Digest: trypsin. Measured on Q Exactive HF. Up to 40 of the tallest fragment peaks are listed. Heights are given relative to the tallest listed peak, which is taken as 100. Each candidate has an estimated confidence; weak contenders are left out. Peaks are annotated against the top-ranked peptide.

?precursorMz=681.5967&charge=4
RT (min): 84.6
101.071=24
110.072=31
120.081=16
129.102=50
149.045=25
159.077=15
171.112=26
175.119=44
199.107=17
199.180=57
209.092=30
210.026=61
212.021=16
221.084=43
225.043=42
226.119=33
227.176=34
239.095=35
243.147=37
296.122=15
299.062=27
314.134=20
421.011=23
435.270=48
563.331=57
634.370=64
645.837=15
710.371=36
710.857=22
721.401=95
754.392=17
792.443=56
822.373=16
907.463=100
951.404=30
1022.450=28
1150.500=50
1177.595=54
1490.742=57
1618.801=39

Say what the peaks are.
| m/z | ion |
|---|---|
| 175.12 | y(1) +R |
| 435.27 | y(3) +FI |
| 563.33 | y(4) +Q |
| 634.37 | y(5) +A |
| 721.40 | y(6) +S |
| 792.44 | y(7) +A |
| 907.46 | y(8) +D |
| 227.18 | b(2) +IL |
| 1177.60 | b(10) |
| 645.84 | b(11)^2+ +L |
| 710.37 | b(12)^2+ +E |
| 1490.74 | b(13) +A |
| 1618.80 | b(14) +Q |
| 199.18 | a(2) |
| 159.08 | int(AS) |
| 171.11 | int(PT-CO) |
| 199.11 | int(PT) |
| 226.12 | int(QP) |
| 243.15 | int(NK) |
| 296.12 | int(PTD-H2O) |
| 314.13 | int(PTD) |
| 101.07 | imm Q |
| 110.07 | imm H |
| 120.08 | imm F |

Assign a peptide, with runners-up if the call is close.
ILNKPEDETHLEAQPTDASAQFIR - 99%

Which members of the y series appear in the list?
y1, y3, y4, y5, y6, y7 and y8.

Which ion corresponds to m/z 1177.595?
m/z 1177.595 is assigned as b(10), that is, the first 10 residues (ILNKPEDETH), charge 1+.